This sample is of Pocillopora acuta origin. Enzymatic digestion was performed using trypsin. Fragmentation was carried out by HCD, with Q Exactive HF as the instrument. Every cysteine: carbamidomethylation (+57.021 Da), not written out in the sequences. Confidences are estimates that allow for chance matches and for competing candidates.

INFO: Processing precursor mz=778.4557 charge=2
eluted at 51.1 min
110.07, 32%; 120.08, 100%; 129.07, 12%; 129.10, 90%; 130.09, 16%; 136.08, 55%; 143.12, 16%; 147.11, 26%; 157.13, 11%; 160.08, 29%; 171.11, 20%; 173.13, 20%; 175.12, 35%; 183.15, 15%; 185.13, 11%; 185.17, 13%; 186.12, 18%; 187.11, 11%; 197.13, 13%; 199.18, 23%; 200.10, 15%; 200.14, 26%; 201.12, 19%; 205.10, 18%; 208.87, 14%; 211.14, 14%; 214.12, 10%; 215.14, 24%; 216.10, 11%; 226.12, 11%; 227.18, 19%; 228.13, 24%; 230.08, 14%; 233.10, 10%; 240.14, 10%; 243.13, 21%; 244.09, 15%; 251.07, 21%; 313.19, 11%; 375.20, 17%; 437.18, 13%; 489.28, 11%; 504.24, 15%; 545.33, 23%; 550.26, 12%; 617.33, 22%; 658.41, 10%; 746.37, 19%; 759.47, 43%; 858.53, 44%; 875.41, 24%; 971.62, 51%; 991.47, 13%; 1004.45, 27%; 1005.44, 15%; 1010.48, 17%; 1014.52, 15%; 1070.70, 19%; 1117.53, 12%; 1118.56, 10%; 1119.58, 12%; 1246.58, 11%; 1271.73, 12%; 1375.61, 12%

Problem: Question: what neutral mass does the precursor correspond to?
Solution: 1554.897 Da. Working: subtract the proton mass 1.00728 from the m/z, then multiply by 2.

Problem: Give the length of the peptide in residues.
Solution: The peptide is 16 residues long.

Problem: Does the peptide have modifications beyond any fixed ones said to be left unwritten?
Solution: Negative.

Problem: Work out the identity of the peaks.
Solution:
147.11 y1 +K
545.33 y5
658.41 y6 +I
759.47 y7 +T
858.53 y8 +V
971.62 y9 +L
1070.70 y10 +V
1271.73 y13 +GGS
171.11 b2 +IG
129.10 y1-H2O
130.09 y1-NH3
143.12 a2

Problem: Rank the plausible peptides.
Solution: IGNGGSVLVTIGDLLK (99%)

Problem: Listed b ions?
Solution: b2.

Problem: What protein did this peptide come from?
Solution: GDP-fucose pyrophosphorylase domain-containing protein (pdam_00017005, A0A3M6U0M8, Pocillopora damicornis), residues 86 to 101 (shared; other genes: 1).

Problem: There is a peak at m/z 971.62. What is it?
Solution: m/z 971.62 is due to y9, that is, the last 9 residues (LVTIGDLLK), charge 1+.

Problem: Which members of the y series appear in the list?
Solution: y1, y5, y6, y7, y8, y9, y10 and y13.